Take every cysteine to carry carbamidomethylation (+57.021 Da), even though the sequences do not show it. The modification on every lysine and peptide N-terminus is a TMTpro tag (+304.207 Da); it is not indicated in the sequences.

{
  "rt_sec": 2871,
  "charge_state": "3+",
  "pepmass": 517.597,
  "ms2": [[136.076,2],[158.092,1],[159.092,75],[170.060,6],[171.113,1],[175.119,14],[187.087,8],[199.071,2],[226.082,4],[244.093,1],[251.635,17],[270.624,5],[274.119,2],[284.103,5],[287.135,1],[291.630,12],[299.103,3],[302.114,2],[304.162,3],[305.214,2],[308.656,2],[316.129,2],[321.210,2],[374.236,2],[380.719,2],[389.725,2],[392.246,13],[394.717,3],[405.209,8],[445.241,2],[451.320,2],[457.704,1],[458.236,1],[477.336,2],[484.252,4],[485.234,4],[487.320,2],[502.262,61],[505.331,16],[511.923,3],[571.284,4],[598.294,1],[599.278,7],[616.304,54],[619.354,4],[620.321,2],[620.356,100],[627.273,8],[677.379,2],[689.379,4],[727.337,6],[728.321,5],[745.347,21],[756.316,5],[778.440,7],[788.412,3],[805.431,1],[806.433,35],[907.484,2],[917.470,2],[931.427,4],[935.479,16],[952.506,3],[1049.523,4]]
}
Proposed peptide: SLDWENPTER
Posterior probability: 0.99
Other candidates: -
Molecular formula: C61[13C]7H104N16[15N]2O23
Calculated monoisotopic mass: 1549.7697 Da
Backbone bonds with an ion: 9 of 9
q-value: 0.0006
Measured neutral mass: 1549.769 Da
Order not fixed by the main ion series: none
Marked peaks:
y1-NH3+: 158.092
W immonium: 159.092
y1+: 175.119
int. EN-H2O: 226.082
int. EN: 244.093
y4++: 251.635
int. DW-CO: 274.119
y2-NH3+: 287.135
int. DW: 302.114
y2+: 304.162
tag ion: 305.214
y5++: 308.656
int. WE: 316.129
b1+: 392.246
y3+: 405.209
y7-NH3++: 457.704
a2+: 477.336
y4-H2O+: 484.252
y4-NH3+: 485.234
b2-H2O+: 487.320
y4+: 502.262
b2+: 505.331
parent-NH3+++: 511.923
y5-H2O+: 598.294
y5-NH3+: 599.278
y5+: 616.304
b3+: 620.356
y6-H2O+: 727.337
y6-NH3+: 728.321
y6+: 745.347
a4+: 778.440
b4+: 806.433
a5+: 907.484
b5-H2O+: 917.470
y7+: 931.427
b5+: 935.479
b6+: 1049.523

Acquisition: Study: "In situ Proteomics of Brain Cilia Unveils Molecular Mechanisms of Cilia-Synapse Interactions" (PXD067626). Material from Mus musculus was analysed. Conditions of this sample: extract: streptavidin-enriched biotinylated proteins; fraction: fraction 3. Proteolysis was carried out with trypsin. Fragmentation mode: HCD.